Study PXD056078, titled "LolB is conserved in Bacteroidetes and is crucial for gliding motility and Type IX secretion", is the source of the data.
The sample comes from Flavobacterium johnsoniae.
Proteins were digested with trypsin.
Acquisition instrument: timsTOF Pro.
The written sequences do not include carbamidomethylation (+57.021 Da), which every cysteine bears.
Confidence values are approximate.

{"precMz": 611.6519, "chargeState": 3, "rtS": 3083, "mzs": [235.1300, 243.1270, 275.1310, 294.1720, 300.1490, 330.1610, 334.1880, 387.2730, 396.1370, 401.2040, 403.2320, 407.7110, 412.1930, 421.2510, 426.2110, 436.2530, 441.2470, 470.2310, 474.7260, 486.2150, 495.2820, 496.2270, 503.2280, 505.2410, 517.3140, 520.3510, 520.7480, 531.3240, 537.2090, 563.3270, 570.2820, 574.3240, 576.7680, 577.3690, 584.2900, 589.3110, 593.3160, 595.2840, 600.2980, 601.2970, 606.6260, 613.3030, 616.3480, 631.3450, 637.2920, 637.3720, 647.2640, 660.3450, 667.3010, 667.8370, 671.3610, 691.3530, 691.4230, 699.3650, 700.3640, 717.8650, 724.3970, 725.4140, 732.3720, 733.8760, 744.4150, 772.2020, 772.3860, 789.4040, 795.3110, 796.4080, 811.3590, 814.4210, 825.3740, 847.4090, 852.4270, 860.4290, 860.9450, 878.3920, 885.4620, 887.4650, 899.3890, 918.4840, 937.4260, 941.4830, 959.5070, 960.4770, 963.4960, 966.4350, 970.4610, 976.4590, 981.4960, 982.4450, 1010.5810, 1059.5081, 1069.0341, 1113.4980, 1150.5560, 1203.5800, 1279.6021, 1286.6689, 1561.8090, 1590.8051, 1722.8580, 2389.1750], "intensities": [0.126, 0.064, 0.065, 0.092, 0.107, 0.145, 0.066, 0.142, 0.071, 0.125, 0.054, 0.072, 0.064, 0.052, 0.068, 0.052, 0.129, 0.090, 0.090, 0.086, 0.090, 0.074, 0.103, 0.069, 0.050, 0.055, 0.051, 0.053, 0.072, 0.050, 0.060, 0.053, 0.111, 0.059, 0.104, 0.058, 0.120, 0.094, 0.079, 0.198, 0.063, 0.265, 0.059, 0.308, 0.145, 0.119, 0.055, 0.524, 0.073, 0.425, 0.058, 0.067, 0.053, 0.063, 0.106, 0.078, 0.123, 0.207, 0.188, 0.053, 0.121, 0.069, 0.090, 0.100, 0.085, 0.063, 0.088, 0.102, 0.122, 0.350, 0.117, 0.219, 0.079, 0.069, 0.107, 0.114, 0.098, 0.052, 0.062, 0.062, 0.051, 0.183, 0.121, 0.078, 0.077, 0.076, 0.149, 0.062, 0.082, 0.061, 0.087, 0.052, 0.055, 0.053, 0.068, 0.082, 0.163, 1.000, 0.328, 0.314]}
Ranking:
* LESAVPVEVYSPVFFK + a sodium ion in place of a proton (+21.982 Da) (site open) (prob. 90%)
Protein's organism: Flavobacterium johnsoniae
Matched peaks: 441.2470: y(3), 637.3720: y(5), 724.3970: y(6), 887.4650: y(7), 1590.8051: y(14), 860.4290: y(15) 2+, 330.1610: b(3), 401.2040: b(4), 847.4090: b(8)